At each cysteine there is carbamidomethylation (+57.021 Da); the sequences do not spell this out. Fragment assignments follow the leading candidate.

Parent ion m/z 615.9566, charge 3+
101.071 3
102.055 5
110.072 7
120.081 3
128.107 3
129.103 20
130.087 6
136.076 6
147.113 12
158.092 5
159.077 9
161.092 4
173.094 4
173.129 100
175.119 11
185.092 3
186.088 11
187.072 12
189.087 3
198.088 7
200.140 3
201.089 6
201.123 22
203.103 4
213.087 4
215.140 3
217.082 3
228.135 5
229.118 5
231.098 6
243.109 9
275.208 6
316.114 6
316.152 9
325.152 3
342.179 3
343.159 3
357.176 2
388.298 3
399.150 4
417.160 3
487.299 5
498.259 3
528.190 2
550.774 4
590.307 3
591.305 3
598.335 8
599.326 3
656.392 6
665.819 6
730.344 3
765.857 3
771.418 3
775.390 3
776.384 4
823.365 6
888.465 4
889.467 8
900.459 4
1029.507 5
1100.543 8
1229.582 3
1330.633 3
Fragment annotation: 147.113 [y1] | 275.208 [y2] | 656.392 [y5] | 771.418 [y6] | 900.459 [y7] | 1029.507 [y8] | 1100.543 [y9] | 550.774 [y9 2+] | 1229.582 [y10] | 1330.633 [y11] | 665.819 [y11 2+] | 730.344 [y12 2+] | 765.857 [y13 2+] | 201.123 [b2] | 316.152 [b3] | 129.103 [y1-H2O] | 130.087 [y1-NH3] | 173.129 [a2] | 159.077 [int(DA-CO)] | 173.094 [int(AE-CO)] | 187.072 [int(DA)] | 201.089 [int(AE)] | 203.103 [int(ET-CO)] | 213.087 [int(ET-H2O)] | 229.118 [int(LD)] | 231.098 [int(ET)] | 316.114 [int(DAE)] | 417.160 [int(DAET)] | 102.055 [immonium E] | 110.072 [immonium H]
Peptide candidates:
* SLDAETEAEEDHMLKK [high, 99%]
Mods: none
Bonds covered: 12 of 15
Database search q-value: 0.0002
From protein: DNA-directed RNA polymerase II subunit RPB1 (RPO21, P04050)
Organism: Saccharomyces cerevisiae
Stretches of unproven order: S1-L2, H12-L14

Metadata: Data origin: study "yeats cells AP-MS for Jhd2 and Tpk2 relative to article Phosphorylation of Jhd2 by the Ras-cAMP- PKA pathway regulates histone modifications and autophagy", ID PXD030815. Source species: Saccharomyces cerevisiae. The study asks how glucose availability, via the Ras-cAMP-PKA pathway, regulates histone H3K4 trimethylation through phosphorylation of the demethylase Jhd2 by the PKA subunit Tpk2. Affinity purification-mass spectrometry of tagged Jhd2 and Tpk2 from yeast was used to find interacting proteins and to map Jhd2 phosphorylation sites (S321, S340). Sample details: material: affinity-purified protein complexes from cell lysate; medium: YPD rich medium; time: grown to OD600 1.0; extract: anti-FLAG or IgG bead affinity purification, on-bead trypsin digest. Digestion protease: trypsin. Run on Q Exactive HF, fragmented with HCD.